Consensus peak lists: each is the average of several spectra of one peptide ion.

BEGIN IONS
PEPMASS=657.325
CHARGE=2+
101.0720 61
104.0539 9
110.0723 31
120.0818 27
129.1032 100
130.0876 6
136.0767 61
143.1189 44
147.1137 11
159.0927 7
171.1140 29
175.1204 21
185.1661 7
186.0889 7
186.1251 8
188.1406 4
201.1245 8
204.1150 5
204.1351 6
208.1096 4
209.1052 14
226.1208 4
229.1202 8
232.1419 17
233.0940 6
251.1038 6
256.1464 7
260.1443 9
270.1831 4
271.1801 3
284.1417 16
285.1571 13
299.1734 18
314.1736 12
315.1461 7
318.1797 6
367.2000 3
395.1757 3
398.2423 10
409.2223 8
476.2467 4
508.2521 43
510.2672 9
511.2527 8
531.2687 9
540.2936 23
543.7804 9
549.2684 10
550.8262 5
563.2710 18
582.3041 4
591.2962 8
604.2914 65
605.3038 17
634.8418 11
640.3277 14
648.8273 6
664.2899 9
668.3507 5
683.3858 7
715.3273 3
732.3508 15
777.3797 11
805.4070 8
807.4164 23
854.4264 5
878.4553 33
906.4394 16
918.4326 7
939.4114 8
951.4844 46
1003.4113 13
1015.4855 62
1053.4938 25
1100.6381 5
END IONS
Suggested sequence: GIQPWQPGQM[Oxidation]R - 99%
Modified residues: oxidation on M10; Chemical formula: C57H88N18O16S; Intensity explained: 39%; Bond coverage: 7 of 10; Order not fixed by the main ion series: G1-I2, G8-M10
Peak labels:
175.12: y1
604.29: y5
732.35: y6
918.43: y7
1015.49: y8
171.11: b2
299.17: b3
582.30: b5
807.42: b7
540.29: y5-CH4SO
668.35: y6-CH4SO
715.33: y6-NH3
854.43: y7-CH4SO
951.48: y8-CH4SO
143.12: a2
271.18: a3
101.07: immonium Q
104.05: immonium M
159.09: immonium W
605.30: y5 isotope

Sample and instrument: Sample species: Escherichia coli. Fragmentation by HCD.